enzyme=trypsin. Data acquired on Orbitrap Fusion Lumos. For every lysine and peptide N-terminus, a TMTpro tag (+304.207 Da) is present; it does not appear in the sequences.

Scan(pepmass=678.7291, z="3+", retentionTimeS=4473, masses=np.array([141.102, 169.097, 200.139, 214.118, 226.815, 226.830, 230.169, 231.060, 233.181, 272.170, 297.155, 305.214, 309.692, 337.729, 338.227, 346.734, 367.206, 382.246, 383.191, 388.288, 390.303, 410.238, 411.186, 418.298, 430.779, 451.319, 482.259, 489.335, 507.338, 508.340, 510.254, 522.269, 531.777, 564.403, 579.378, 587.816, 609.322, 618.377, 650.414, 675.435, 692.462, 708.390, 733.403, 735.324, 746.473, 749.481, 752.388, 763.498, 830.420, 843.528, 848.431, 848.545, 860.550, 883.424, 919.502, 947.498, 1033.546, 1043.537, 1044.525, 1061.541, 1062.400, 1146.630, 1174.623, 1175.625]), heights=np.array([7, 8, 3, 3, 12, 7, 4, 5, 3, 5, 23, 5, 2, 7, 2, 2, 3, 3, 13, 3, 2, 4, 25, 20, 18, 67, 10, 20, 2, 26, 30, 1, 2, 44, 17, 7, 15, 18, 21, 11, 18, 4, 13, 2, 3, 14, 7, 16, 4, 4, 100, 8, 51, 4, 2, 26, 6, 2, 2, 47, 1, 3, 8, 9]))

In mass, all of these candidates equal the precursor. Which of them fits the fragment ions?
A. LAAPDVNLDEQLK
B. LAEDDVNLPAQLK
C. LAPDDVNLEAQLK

The answer is B.

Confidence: 0.99
Peak annotations: 451.319 y1, 564.403 y2, 692.462 y3, 346.734 y3++, 763.498 y4, 860.550 y5, 430.779 y5++, 418.298 b1, 489.335 b2, 618.377 b3, 733.403 b4, 848.431 b5, 947.498 b6, 1061.541 b7, 1174.623 b8, 675.435 y3-NH3, 746.473 y4-NH3, 843.528 y5-NH3, 830.420 b5-H2O, 1043.537 b7-H2O, 390.303 a1, 919.502 a6, 1033.546 a7, 1146.630 a8, 141.102 internal PA-CO, 169.097 internal PA, 214.118 internal VN, 231.060 internal DD, 297.155 internal PAQ, 410.238 internal LPAQ, 305.214 whole tag, 1175.625 b8 isotope